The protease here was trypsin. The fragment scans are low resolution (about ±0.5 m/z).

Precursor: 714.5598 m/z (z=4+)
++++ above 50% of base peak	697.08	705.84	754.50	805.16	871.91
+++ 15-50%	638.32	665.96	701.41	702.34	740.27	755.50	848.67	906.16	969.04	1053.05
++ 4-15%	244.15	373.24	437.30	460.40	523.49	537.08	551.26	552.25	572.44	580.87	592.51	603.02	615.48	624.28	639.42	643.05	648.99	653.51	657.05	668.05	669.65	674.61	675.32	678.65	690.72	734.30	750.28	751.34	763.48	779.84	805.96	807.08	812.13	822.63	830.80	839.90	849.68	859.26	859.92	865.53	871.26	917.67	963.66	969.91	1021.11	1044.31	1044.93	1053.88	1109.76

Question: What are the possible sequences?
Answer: NEEKAENDDDSTDSTREPAISNFDR (confidence 99%)

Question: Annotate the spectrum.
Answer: b2 = 244.15; b3 = 373.24; y3 = 437.30; y8²⁺ = 460.40; y4 = 551.26; b5 = 572.44; b10²⁺ = 580.87; b11²⁺ = 624.28; y5 = 638.32; y5 13C = 639.42; y11²⁺ = 653.51; b12-H2O²⁺ = 665.96; y12²⁺ = 697.08; b6 = 701.41; b6 13C = 702.34; b20³⁺ = 740.27; y6 = 751.34; y13²⁺ = 754.50; y14²⁺ = 805.16; y7 or y22-H2O³⁺ = 822.63; y15²⁺ = 848.67; y16²⁺ = 906.16; y17²⁺ = 963.66; b17²⁺ = 969.04; y18²⁺ = 1021.11; b19²⁺ = 1053.05; b20²⁺ = 1109.76

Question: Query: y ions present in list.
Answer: y3, y4, y5, y6, y8, y11, y12, y13, y14, y15, y16, y17 and y18.

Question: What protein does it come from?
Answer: Uncharacterized protein (CGI_10012933, K1S6T2), residues 36 to 60; the same sequence is also encoded elsewhere (other genes: 1).

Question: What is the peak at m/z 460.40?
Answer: The peak at m/z 460.40 belongs to y8²⁺, i.e. the last 8 residues (PAISNFDR), charge 2+.